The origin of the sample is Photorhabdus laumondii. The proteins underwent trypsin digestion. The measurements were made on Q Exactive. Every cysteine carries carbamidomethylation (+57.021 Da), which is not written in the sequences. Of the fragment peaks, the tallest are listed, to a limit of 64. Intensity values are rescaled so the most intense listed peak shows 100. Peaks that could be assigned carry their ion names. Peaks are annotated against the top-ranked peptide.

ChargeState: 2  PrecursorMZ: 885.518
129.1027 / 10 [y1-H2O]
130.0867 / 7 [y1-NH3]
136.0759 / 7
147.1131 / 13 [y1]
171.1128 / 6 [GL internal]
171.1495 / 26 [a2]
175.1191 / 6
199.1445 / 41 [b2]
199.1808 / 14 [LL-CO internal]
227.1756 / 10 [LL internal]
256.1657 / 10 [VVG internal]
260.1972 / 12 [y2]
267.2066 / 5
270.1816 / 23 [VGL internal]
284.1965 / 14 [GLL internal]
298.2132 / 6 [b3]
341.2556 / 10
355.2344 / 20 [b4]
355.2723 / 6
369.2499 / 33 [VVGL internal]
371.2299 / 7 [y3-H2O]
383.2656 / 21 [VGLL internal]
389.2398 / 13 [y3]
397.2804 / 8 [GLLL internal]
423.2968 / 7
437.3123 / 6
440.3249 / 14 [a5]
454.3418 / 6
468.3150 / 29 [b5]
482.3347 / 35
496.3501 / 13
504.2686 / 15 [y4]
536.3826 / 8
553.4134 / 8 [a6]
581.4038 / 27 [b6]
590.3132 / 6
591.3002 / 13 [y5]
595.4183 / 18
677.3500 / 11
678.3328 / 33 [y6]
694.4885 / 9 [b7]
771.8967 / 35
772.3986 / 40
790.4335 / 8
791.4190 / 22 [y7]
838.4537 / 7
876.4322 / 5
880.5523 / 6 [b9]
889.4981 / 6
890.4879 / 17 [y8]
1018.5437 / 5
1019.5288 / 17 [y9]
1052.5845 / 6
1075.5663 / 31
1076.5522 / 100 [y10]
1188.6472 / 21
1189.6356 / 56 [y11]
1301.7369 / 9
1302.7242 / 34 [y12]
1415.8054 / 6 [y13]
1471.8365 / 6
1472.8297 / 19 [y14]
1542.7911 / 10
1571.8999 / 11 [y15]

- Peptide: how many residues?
  Length: 17 residues.

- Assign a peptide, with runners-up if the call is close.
  VVVGLLLGEVISSN(deam)ELK
Confidence: confident

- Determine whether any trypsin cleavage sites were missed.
  Missed sites: 0.

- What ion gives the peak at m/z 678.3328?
  At m/z 678.3328: y6, corresponding to the last 6 residues (SSNELK), charge 1+.